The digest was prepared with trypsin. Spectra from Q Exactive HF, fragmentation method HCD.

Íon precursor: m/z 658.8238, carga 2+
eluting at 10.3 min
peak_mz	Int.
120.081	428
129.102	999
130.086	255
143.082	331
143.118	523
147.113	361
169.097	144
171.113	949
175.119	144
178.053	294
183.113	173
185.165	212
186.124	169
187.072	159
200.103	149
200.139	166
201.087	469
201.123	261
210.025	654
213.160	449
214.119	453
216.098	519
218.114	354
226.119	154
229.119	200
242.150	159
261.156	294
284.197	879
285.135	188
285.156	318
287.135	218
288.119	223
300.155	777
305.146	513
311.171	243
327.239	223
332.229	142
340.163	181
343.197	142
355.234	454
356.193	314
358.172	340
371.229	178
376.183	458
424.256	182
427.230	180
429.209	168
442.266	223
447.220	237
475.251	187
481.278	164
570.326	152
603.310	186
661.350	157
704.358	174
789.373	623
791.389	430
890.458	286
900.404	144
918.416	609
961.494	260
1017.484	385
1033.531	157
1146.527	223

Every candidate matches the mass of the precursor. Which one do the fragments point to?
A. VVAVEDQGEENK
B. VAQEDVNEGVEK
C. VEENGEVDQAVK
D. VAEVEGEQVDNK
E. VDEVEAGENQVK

D
Matching the b and y ions to the spectrum gives 2 for A, 3 for B, 2 for C, 11 for D and 1 for E.

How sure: confident
Peak identities: y1 147.11, y2 261.16, y3 376.18, y4 475.25, y5 603.31, y7 789.37, y8 918.42, y9 1017.48, y10 1146.53, b2 171.11, b3 300.16, y1-H2O 129.10, y1-NH3 130.09, y3-H2O 358.17, y8-H2O 900.40, a2 143.12